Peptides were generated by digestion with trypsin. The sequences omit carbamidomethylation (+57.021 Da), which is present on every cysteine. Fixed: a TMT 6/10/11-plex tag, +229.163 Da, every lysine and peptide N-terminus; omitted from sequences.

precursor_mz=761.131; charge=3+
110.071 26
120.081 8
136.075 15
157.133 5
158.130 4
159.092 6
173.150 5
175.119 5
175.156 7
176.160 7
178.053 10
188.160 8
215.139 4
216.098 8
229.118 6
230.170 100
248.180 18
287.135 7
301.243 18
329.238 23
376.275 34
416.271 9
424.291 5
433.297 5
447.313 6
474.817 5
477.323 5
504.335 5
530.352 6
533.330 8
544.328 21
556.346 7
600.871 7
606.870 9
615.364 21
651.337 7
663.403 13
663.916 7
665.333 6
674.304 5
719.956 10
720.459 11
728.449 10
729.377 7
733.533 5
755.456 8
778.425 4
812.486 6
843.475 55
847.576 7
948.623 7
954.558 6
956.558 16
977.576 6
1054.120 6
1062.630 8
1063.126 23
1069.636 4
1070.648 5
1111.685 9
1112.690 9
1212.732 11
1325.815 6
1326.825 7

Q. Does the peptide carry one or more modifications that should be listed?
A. No, there is none to report.

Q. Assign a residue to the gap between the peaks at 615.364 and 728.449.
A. Subtraction gives 113.085, which matches the residue mass of leucine or isoleucine (L/I) (113.084).

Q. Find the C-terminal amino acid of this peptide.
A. Lysine, symbol K.

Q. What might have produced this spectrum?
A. VSQALDILTYTNKK (0.99)

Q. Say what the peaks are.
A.
- Imm-Y, 136.075
- internal LT, 215.139
- internal SQ, 216.098
- internal LD, 229.118
- cleaved tag, 230.170
- internal SQA, 287.135
- a1, 301.243
- b1, 329.238
- y1, 376.275
- b2, 416.271
- y3 2+, 424.291
- y4 2+, 474.817
- b3, 544.328
- y5 2+, 556.346
- y6 2+, 606.870
- b4, 615.364
- y8 2+, 719.956
- y8 2+ isotope, 720.459
- b5, 728.449
- y2, 733.533
- parent-NH3 3+, 755.456
- b6, 843.475
- y3, 847.576
- y4, 948.623
- b7, 956.558
- b8, 1069.636
- b8 isotope, 1070.648
- y5, 1111.685
- y5 isotope, 1112.690
- y6, 1212.732
- y7, 1325.815
- y7 isotope, 1326.825

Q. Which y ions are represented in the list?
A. y1, y2, y3, y4, y5, y6, y7 and y8.

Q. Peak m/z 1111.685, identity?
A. The identity of the m/z 1111.685 peak is y5: the last 5 residues (YTNKK), charge 1+.